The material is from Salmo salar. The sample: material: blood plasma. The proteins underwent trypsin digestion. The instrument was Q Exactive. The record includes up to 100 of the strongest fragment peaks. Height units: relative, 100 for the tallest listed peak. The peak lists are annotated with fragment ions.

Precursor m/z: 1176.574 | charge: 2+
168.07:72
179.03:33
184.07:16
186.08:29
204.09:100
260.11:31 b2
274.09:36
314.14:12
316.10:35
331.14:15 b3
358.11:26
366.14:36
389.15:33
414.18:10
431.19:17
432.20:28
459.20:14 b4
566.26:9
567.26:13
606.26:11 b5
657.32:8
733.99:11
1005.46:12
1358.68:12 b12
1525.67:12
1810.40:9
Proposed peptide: MQAQFKPLADDLQAQMEQLF [fairly confident, 90%]
Modifications: none
Calculated monoisotopic mass: 2351.1290 Da
Matched intensity: 13%
Cleavages seen: 5 of 19
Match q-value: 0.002
Source protein: Type-4 ice-structuring protein LS-12 (AFP4, B5XDA4)
Organism: Salmo salar
Measured neutral mass: 2351.133 Da
Cleavage: one end was not made by the enzyme
Residues whose order the peaks leave open: M1-Q2, K6-L12, Q13-F20